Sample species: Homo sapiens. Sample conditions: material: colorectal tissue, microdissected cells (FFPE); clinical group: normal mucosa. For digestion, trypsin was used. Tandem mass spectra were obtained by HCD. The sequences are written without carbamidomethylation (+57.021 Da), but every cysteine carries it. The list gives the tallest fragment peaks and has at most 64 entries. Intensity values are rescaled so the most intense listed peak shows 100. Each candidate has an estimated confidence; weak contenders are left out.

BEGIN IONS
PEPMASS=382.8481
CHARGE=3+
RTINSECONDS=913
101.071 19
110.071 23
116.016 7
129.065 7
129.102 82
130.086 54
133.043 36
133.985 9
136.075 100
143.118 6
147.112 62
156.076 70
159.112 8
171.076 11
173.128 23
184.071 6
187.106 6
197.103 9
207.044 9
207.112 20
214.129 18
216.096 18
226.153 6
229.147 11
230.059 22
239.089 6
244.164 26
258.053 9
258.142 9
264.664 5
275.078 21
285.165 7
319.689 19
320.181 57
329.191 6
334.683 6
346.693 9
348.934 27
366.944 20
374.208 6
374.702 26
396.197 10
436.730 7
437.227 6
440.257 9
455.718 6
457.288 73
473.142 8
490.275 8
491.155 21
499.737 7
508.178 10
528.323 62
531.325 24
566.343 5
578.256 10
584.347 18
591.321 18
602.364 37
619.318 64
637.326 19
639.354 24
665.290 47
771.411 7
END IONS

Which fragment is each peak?
101.07 is Q immonium, 129.10 is y1-H2O+, 130.09 is y1-NH3+, 133.04 is a1+, 147.11 is y1+, 226.15 is y2-H2O+, 229.15 is y4++, 244.16 is y2+, 258.05 is b2-NH3+, 264.66 is y5++, 275.08 is b2+, 285.17 is int(AGR), 320.18 is y6-NH3++, 436.73 is y8++, 440.26 is y4-NH3+, 457.29 is y4+, 473.14 is b4-H2O+, 491.16 is b4+, 528.32 is y5+, 639.35 is y6-NH3+, 771.41 is y7+

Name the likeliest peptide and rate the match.
CNTDQAGRPK - very high

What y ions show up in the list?
y1, y2, y4, y5, y7 and y8.

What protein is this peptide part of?
DNA replication licensing factor MCM5 (MCM5, P33992), residues 197 to 206.